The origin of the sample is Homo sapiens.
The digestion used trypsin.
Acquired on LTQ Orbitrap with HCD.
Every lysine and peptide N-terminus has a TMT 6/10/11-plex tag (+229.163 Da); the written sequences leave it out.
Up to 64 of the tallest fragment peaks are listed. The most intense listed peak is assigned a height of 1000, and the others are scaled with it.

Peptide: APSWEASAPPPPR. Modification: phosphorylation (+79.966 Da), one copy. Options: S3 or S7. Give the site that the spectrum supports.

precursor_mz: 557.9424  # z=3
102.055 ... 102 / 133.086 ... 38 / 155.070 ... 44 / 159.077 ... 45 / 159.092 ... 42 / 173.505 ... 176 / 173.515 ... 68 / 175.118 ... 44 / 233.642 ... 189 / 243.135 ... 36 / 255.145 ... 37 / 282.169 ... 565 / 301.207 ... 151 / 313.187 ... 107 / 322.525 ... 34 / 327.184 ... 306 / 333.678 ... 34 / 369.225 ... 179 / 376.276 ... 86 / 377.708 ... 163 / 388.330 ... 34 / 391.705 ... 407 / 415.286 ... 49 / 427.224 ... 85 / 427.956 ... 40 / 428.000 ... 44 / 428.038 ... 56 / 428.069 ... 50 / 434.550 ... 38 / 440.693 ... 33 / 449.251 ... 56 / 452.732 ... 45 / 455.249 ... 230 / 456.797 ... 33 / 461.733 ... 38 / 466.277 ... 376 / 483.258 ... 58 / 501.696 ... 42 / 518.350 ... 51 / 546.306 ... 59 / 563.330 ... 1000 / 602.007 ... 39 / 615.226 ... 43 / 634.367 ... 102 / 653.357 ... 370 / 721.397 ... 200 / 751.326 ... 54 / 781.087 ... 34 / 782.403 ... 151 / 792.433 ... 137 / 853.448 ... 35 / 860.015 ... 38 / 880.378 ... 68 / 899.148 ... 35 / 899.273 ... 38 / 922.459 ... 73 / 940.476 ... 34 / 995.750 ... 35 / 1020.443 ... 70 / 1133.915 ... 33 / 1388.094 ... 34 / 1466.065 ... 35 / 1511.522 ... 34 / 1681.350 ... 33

Ion(s) y7+ at 721.397, y8+ at 792.433 and b5+ at 880.378: match for S3, no match for S7. S3 bears the modification, and the peptide is APS[+79.9663]WEASAPPPPR.

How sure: confident
Interpreted peaks:
| m/z | ion |
|---|---|
| 563.33 | y5+ |
| 282.17 | y5++ |
| 466.28 | y4+ |
| 653.36 | b4-H3PO4+ |
| 721.40 | y7+ |
| 233.64 | y4++ |
| 369.23 | y3+ |
| 301.21 | b1+ |
| 782.40 | b5-H3PO4+ |
| 792.43 | y8+ |
| 102.06 | imm. E |
| 634.37 | y6+ |
| 1020.44 | b7-H2O+ |
| 880.38 | b5+ |
| 546.31 | y5-NH3+ |
| 449.25 | y4-NH3+ |
| 452.73 | y9-NH3++ |
| 159.08 | internal AS |
| 175.12 | y1+ |
| 159.09 | imm. W |
| 255.15 | y2-NH3+ |
| 853.45 | b6-H3PO4+ |
| 940.48 | b7-H3PO4+ |